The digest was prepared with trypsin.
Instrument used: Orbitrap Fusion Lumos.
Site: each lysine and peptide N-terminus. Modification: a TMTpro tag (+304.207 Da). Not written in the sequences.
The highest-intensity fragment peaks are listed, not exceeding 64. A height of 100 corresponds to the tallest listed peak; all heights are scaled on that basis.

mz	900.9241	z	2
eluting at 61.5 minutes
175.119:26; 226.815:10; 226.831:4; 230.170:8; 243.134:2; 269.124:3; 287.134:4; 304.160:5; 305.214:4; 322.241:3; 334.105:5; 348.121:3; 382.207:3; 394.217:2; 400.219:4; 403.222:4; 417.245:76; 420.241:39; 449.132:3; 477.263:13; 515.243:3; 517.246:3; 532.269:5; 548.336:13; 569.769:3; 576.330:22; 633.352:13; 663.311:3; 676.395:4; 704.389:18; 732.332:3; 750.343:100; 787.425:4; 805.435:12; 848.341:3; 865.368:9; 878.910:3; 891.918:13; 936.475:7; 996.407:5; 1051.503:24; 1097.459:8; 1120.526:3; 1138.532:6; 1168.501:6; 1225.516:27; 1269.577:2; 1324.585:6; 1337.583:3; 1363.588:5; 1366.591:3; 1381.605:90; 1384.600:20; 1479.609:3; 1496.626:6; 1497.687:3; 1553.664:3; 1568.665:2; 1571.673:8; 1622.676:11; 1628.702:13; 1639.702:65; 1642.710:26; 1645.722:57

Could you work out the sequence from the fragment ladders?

With a charge of 2+, the precursor at m/z 900.9241 amounts to 1799.834 Da as a neutral molecule.

y series, read from the C-terminus, beginning at water plus a proton (19.018):
y1 175.119: +156.101 = R
y2 304.160: +129.041 = E
y3 417.245: +113.085 = L/I
y4 532.269: +115.024 = D
y5 663.311: +131.042 = M
y6 750.343: +87.032 = S
y7 865.368: +115.025 = D
y8 996.407: +131.039 = M
y9 1097.459: +101.052 = T
y10 1168.501: +71.042 = A
y11 1225.516: +57.015 = G
y12 1324.585: +99.069 = V
y13 1381.605: +57.020 = G
Mass difference, last y ion to MH+: 419.24 = D with the terminal +304.21

For the b series, read from the N-terminus and start from a proton (1.007):
b1 420.241: +419.234 = D with the terminal +304.21
b2 477.263: +57.022 = G
b3 576.330: +99.067 = V
b4 633.352: +57.022 = G
b5 704.389: +71.037 = A
b6 805.435: +101.046 = T
b7 936.475: +131.040 = M
b8 1051.503: +115.028 = D
b9 1138.532: +87.029 = S
b10 1269.577: +131.045 = M
b11 1384.600: +115.023 = D
b12 1497.687: +113.087 = L/I
The whole peptide (MH+ - H2O) lies 285.14 above the last b ion, matching tentatively E + R, or V + W, order unknown

The peptide in the match is DGVGATMDSMDLER, at 1799.835 Da by calculation. Note that the steps do not separate L from I.

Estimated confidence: very high, 99%
Annotation: [(175.12, "y1"), (243.13, "LE internal"), (287.13, "y2-NH3"), (304.16, "y2"), (305.21, "intact tag"), (334.11, "MDS internal"), (348.12, "TMD internal"), (400.22, "y3-NH3"), (417.25, "y3"), (420.24, "b1"), (449.13, "DSMD internal"), (477.26, "b2"), (515.24, "y4-NH3"), (532.27, "y4"), (548.34, "a3"), (576.33, "b3"), (633.35, "b4"), (663.31, "y5"), (676.40, "a5"), (704.39, "b5"), (732.33, "y6-H2O"), (750.34, "y6"), (787.43, "b6-H2O"), (805.44, "b6"), (848.34, "y7-NH3"), (865.37, "y7"), (891.92, "parent-H2O++"), (936.48, "b7"), (996.41, "y8"), (1051.50, "b8"), (1097.46, "y9"), (1120.53, "b9-H2O"), (1138.53, "b9"), (1168.50, "y10"), (1225.52, "y11"), (1269.58, "b10"), (1324.59, "y12"), (1363.59, "y13-H2O"), (1366.59, "b11-H2O"), (1381.61, "y13"), (1384.60, "b11"), (1497.69, "b12")]